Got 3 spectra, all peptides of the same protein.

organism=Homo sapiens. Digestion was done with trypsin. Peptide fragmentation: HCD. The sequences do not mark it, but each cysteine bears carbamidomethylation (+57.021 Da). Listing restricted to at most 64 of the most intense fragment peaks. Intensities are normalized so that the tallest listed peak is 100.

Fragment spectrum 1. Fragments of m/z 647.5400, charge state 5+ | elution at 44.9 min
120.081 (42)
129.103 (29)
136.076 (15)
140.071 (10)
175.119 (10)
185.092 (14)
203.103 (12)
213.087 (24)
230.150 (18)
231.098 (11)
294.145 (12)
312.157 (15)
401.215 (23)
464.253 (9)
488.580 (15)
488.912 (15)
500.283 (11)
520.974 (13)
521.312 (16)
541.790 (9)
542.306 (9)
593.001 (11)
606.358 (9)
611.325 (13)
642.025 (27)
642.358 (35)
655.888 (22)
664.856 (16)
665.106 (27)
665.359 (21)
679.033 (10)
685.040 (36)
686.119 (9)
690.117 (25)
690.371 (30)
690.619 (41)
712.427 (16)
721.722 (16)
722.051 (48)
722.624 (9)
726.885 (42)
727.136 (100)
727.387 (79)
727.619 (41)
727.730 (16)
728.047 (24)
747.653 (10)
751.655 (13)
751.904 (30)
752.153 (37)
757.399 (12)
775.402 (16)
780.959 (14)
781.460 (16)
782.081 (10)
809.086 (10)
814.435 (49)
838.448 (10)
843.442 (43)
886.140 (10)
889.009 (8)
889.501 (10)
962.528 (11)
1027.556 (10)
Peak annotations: [(175.119, "y1"), (542.306, "y9(2+)"), (606.358, "y10(2+)"), (655.888, "y11(2+)"), (712.427, "y12(2+)"), (780.959, "y13(2+)"), (520.974, "y13(3+)"), (889.009, "y15(2+)"), (593.001, "y15(3+)"), (962.528, "y16(2+)"), (642.025, "y16(3+)"), (685.040, "y17(3+)"), (727.730, "y18(3+)"), (782.081, "y19(3+)"), (814.435, "y20(3+)"), (843.442, "y21(3+)"), (886.140, "y22(3+)"), (231.098, "b2"), (213.087, "b2-H2O"), (312.157, "b3-H2O"), (775.402, "b7-H2O"), (203.103, "a2"), (464.253, "internal FTKS"), (120.081, "immonium F"), (136.076, "immonium Y"), (521.312, "y13(3+) isotope"), (642.358, "y16(3+) isotope"), (781.460, "y13(2+) isotope")]
Peptide call: ETVFTKSPYQEFTDHLVKTHTRVSVQR, 99%

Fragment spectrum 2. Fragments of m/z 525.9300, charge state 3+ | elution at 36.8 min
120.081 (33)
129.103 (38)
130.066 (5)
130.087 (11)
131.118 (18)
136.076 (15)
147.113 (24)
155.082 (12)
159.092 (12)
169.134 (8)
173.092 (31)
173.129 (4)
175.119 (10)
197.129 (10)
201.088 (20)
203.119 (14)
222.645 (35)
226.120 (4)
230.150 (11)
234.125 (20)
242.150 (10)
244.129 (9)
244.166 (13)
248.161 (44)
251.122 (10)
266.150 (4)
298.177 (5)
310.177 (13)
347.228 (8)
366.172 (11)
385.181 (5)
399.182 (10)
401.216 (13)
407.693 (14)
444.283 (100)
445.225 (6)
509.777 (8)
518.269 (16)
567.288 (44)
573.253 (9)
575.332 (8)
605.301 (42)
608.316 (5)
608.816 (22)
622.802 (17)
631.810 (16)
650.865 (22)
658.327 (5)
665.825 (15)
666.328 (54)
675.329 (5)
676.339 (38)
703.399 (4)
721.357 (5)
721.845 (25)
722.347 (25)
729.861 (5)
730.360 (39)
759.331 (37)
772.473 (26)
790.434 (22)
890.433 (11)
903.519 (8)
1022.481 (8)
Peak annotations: [(147.113, "y1"), (248.161, "y2"), (347.228, "y3"), (444.283, "y4"), (222.645, "y4(2+)"), (509.777, "y8(2+)"), (567.288, "y9(2+)"), (631.810, "y10(2+)"), (445.225, "y11(3+)"), (129.103, "y1-H2O"), (130.087, "y1-NH3"), (230.150, "y2-H2O"), (622.802, "y10-H2O(2+)"), (658.327, "y11-H2O(2+)"), (226.120, "b3-NH3"), (298.177, "internal PVT"), (159.092, "immonium W")]
Peptide call: GGKAEDKEWMPVTK, 90%

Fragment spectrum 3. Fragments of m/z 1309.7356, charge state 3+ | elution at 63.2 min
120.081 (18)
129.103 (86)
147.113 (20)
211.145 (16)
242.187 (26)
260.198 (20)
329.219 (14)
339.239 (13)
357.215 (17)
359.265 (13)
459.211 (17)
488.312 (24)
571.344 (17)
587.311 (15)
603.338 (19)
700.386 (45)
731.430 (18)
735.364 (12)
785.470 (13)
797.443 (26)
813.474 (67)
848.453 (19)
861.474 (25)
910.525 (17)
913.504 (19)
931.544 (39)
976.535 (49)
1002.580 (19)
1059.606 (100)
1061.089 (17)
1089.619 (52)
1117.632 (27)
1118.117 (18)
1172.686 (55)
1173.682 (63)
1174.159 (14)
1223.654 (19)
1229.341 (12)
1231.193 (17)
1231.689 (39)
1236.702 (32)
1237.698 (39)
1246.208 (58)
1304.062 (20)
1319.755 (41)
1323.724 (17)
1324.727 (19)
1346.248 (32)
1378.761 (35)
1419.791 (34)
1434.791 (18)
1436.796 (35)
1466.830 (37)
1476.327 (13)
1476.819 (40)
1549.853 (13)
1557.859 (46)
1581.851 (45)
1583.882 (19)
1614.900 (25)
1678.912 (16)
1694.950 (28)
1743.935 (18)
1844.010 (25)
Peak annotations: [(147.113, "y1"), (260.198, "y2"), (359.265, "y3"), (488.312, "y4"), (603.338, "y5"), (731.430, "y6"), (931.544, "y8"), (1002.580, "y9"), (1059.606, "y10"), (1172.686, "y11"), (1319.755, "y12"), (1466.830, "y13"), (1581.851, "y14"), (1694.950, "y15"), (1246.208, "y22(2+)"), (1346.248, "y24(2+)"), (1419.791, "y25(2+)"), (1476.327, "y26(2+)"), (1557.859, "y27(2+)"), (1678.912, "y29(2+)"), (1229.341, "y32(3+)"), (242.187, "b2"), (329.219, "b3"), (571.344, "b5"), (700.386, "b6"), (813.474, "b7"), (976.535, "b8"), (1089.619, "b9"), (1236.702, "b10"), (1323.724, "b11"), (1436.796, "b12"), (1173.682, "b20(2+)"), (1231.193, "b21(2+)"), (1434.791, "b24(2+)"), (129.103, "y1-H2O"), (357.215, "y6-H2O(2+)"), (1237.698, "y22-NH3(2+)"), (1304.062, "precursor-NH3(3+)"), (211.145, "internal LP"), (339.239, "internal PIK"), (459.211, "internal SLEE"), (120.081, "immonium F"), (1231.689, "b21(2+) isotope"), (1324.727, "b11 isotope"), (1476.819, "y26(2+) isotope")]
Peptide call: IKSLEEIYLFSLPIKESEIIDFFLGASLKDEVLK, 99%

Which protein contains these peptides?
Small ribosomal subunit protein uS5 (RPS2, P15880).

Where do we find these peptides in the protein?
GGKAEDKEWMPVTK (52-65), IKSLEEIYLFSLPIKESEIIDFFLGASLKDEVLK (75-108), ETVFTKSPYQEFTDHLVKTHTRVSVQR (258-284).

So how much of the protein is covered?
75 of 293 amino acid residues (26%).